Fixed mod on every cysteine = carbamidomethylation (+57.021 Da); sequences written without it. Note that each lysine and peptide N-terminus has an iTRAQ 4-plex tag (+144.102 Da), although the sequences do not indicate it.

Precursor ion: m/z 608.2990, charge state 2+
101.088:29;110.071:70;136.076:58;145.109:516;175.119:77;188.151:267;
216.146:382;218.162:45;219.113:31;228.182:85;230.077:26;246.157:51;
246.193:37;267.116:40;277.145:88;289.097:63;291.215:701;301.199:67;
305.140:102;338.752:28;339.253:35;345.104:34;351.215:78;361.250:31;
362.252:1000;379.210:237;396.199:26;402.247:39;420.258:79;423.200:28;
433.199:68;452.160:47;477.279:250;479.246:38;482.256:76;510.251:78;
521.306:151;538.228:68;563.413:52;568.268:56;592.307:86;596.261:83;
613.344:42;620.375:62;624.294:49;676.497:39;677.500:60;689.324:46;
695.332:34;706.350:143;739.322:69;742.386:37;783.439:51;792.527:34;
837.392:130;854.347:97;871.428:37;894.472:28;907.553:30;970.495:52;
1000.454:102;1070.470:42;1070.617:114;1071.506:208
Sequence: AYMNDDAK
ID confidence: secure
Precursor mass error: -0.9 ppm; Matched intensity: 64%; Bonds covered: 7 of 7; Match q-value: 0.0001; Protein: Acrosomal protein SP-10 (Acrv1, P50289); Residues: 190-197; Species: Mus musculus; Specificity: one end was not made by the enzyme; Residues the ladder does not order: none
Marked peaks: 362.252 -> y2, 291.215 -> y1, 145.109 -> intact tag, 216.146 -> b1, 188.151 -> a1, 477.279 -> y3, 379.210 -> b2, 706.350 -> y5, 837.392 -> y6, 1000.454 -> y7, 854.347 -> b6, 592.307 -> y4, 351.215 -> a2, 510.251 -> b3, 482.256 -> a3, 739.322 -> b5, 136.076 -> imm Y, 624.294 -> b4, 689.324 -> y5-NH3, 345.104 -> internal-NDD, 230.077 -> internal-ND

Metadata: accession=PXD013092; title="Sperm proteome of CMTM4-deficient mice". The sample is from Mus musculus. The sample: material: sperm; itraq mix: Cmtm4 knockout and wild type. Peptides were produced with trypsin as the protease. Spectrometer: Q Exactive.